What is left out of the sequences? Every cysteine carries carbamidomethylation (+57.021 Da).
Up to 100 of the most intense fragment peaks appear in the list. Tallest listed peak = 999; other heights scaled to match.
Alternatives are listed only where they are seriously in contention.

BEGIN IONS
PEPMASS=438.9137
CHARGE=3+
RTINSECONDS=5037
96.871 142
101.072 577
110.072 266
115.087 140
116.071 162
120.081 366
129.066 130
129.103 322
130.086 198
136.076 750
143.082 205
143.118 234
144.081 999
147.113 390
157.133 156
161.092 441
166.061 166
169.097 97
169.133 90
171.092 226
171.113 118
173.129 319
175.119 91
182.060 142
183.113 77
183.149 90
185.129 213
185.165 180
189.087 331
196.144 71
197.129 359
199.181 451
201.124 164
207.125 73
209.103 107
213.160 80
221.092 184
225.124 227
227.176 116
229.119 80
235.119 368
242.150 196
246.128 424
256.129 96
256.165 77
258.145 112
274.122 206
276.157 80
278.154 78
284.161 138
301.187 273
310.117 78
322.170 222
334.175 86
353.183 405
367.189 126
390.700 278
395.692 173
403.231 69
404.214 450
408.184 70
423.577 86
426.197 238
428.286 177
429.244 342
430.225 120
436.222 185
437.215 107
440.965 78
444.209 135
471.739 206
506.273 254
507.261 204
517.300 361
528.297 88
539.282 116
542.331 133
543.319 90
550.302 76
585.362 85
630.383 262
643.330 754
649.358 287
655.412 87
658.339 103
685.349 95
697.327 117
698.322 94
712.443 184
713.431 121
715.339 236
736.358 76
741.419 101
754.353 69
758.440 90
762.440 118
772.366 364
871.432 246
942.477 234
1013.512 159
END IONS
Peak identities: 147.113 = y1, 276.157 = y2, 404.214 = y4, 517.300 = y5, 630.383 = y6, 758.440 = y7, 256.129 = b3, 444.209 = b5, 685.349 = b7, 129.103 = y1-H2O, 130.086 = y1-NH3, 258.145 = y2-H2O, 741.419 = y7-NH3, 426.197 = b5-H2O, 539.282 = b6-H2O, 101.072 = imm(Q)
Shortlist:
1. SPASTIQILGAEK (0.90)
Formula: C57H99N15O20 | Monoisotopic mass: 1313.7191 Da | Bond coverage: 8 of 12 | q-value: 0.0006 | Organism: Saccharomyces cerevisiae | Precursor neutral mass: 1313.719 Da
Likely co-fragmented peptide: TSIAAVEDHIMK, charge 3, m/z 438.90; its peaks: 189.087 = b2, 278.154 = y2, 528.297 = y4, 772.366 = y6, 871.432 = y7, 942.477 = y8, 1013.512 = y9

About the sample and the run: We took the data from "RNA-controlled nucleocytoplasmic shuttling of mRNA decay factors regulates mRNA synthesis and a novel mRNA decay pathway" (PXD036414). The sample analysed here came from Saccharomyces cerevisiae. The sample: treatment: anti-FLAG pull-down (bait Xrn1-FLAG); extract: SDS-PAGE in-gel tryptic digest. The peptides result from digestion with trypsin. MS/MS on Q Exactive, fragmentation by HCD.